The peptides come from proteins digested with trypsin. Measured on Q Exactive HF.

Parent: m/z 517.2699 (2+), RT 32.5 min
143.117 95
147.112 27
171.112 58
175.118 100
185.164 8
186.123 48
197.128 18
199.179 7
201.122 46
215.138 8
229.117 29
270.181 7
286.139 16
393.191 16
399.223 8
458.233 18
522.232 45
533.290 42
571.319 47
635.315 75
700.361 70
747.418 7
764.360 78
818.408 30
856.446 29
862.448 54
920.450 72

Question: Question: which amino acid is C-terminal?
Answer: Arginine, i.e. R.

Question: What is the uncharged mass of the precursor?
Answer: Using (m/z − 1.00728) × 2, the mass is 1032.525 Da.

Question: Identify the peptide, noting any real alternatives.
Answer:
- LGVELEAM[+15.9949]R | 0.99

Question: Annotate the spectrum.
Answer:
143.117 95 a2
147.112 27 ?
171.112 58 b2
175.118 100 y1
185.164 8 ?
186.123 48 ?
197.128 18 ?
199.179 7 ?
201.122 46 internal-VE-28
215.138 8 ?
229.117 29 internal-VE
270.181 7 b3
286.139 16 internal-GVE
393.191 16 y3
399.223 8 b4
458.233 18 y4-64
522.232 45 y4
533.290 42 ?
571.319 47 y5-64
635.315 75 y5
700.361 70 y6-64
747.418 7 ?
764.360 78 y6
818.408 30 ?
856.446 29 y8-64
862.448 54 ?
920.450 72 y8

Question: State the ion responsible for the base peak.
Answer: m/z 175.118 is due to y1, that is, the last residue (R), charge 1+.

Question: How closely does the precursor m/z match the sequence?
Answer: Expected m/z 517.2710; deviation -2.1 ppm.

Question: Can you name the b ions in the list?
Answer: b2, b3 and b4.